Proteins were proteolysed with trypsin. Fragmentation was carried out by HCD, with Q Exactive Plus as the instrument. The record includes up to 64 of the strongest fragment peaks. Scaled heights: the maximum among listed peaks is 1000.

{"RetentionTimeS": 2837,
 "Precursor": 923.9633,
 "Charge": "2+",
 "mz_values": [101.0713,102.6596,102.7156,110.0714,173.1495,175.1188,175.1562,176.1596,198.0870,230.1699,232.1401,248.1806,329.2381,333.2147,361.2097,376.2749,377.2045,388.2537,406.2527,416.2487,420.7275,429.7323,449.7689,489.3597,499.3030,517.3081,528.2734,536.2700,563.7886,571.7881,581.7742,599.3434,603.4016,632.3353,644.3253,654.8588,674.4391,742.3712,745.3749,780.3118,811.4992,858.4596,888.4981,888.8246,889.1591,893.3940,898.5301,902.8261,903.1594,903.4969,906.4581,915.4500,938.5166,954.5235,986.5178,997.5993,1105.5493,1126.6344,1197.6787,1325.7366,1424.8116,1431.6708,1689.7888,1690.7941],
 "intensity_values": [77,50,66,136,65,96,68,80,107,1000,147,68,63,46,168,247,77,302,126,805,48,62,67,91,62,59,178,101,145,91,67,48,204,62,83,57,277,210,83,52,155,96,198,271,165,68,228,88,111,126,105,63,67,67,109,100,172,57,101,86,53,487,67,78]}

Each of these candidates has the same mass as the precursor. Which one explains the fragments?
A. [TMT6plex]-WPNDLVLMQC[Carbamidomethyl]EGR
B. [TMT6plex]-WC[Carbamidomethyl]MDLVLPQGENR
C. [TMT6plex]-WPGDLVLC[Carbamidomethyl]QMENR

The answer is A. b and y ions matched in the spectrum: 9 for A, 3 for B and 3 for C.

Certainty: 99%
Identified fragments: {"230.1699": "cleaved tag", "416.2487": "b1", "1431.6708": "y12", "388.2537": "a1", "742.3712": "b4", "1105.5493": "y9", "232.1401": "y2", "175.1188": "y1", "101.0713": "Q immonium", "893.3940": "y7", "954.5235": "b6", "915.4500": "prec-NH3^2+", "780.3118": "y6", "599.3434": "a3"}